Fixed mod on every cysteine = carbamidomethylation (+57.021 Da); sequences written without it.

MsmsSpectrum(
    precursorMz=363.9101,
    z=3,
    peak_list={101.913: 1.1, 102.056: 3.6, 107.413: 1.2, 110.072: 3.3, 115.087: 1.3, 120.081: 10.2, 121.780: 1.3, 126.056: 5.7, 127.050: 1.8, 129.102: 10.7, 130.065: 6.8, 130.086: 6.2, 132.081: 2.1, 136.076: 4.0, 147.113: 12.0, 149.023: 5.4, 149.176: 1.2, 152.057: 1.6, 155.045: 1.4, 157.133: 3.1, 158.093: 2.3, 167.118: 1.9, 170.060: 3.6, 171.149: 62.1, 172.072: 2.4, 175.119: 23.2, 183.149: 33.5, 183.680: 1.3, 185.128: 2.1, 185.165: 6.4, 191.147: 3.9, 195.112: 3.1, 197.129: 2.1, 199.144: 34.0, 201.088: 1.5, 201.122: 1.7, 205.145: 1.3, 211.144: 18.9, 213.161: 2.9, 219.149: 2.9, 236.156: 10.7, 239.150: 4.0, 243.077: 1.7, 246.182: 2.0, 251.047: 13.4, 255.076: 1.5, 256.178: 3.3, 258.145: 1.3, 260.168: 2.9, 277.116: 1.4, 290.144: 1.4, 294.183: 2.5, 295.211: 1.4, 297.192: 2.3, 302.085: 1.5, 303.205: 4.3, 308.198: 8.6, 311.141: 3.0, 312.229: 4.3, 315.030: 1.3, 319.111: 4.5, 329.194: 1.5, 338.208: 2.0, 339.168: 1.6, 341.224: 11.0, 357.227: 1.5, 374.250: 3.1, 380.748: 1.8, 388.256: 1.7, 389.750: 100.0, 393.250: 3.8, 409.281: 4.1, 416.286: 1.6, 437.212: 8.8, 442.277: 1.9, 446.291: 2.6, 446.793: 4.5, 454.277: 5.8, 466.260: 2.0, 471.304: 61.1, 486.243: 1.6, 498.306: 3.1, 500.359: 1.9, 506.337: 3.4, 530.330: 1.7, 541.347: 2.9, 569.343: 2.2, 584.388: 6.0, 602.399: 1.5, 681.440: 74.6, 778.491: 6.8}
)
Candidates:
1. VVLPPIPAKR [0.99]
Molecular formula: C52H92N14O11 | Monoisotopic mass: 1088.7070 Da | Precursor mass error: +1.3 ppm | Bonds covered: 7 of 9 | Source protein: MerR regulatory family protein (C7S16_0393, A0AAW9D5X1)
Peak assignments: y1 +R 175.12, y3 +AK 374.25, y4 +P 471.30, y4^2 236.16, y5 +I 584.39, y6 +P 681.44, y6^2 341.22, y7 +P 778.49, y7^2 389.75, y7^3 260.17, y8^2 +L 446.29, b2 +VV 199.14, b3 +L 312.23, b4 +P 409.28, b5 +P 506.34, y1-NH3 158.09, y3-NH3 357.23, y4-NH3 454.28, a2 171.15, internal PP-CO 167.12, internal LP-CO 183.15, internal VL-CO 185.17, internal PP 195.11, internal LP 211.14, internal VL 213.16, internal PAK 297.19, internal LPP 308.20

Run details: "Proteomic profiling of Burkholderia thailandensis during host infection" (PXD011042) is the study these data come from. The study covers Homo sapiens and Burkholderia thailandensis. The study applies BONCAT labelling (azidonorleucine incorporated through an engineered methionyl-tRNA synthetase, then biotin click chemistry and streptavidin enrichment) to Burkholderia thailandensis. It profiles the bacterial proteome during infection of A549 human lung epithelial cells and compares it with bacterial monoculture in LB. Input lysates and enriched eluates were analysed, with three biological replicates per condition for the quantitative comparison. Sample conditions: extract: total lysate (input); fraction: gel band 9. The proteins underwent trypsin digestion. Mass spectrometer: Q Exactive.